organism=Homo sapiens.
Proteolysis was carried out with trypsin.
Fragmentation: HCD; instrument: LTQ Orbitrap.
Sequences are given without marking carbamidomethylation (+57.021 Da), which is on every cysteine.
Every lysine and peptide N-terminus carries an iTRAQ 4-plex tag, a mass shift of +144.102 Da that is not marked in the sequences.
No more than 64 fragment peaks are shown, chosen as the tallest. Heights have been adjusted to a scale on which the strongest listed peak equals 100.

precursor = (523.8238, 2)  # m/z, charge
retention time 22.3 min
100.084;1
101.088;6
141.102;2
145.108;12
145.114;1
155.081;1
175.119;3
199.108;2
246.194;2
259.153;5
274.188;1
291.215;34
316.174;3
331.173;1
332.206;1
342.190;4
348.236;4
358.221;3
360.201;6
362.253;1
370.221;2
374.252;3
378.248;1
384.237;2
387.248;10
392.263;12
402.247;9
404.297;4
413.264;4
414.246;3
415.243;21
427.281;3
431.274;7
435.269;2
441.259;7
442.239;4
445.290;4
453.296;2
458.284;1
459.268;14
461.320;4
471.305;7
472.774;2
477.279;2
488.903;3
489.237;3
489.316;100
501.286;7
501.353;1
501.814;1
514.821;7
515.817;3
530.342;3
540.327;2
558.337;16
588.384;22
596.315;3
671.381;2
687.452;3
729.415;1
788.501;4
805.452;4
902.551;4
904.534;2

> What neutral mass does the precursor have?
Take the m/z, subtract 1.00728, multiply what remains by 2, and you get 1045.633 Da.

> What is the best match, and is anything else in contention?
NTVVPTK, 0.99

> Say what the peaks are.
whole tag: 145.108
int(PT): 199.108
b1: 259.153
y1-NH3: 274.188
y1: 291.215
a2: 332.206
b2-H2O: 342.190
b2: 360.201
y2-H2O: 374.252
y2: 392.263
a3: 431.274
b3-H2O: 441.259
b3-NH3: 442.239
b3: 459.268
y3-H2O: 471.305
y3: 489.316
parent-H2O++: 514.821
a4: 530.342
b4-H2O: 540.327
b4: 558.337
y4: 588.384
y5: 687.452
y6: 788.501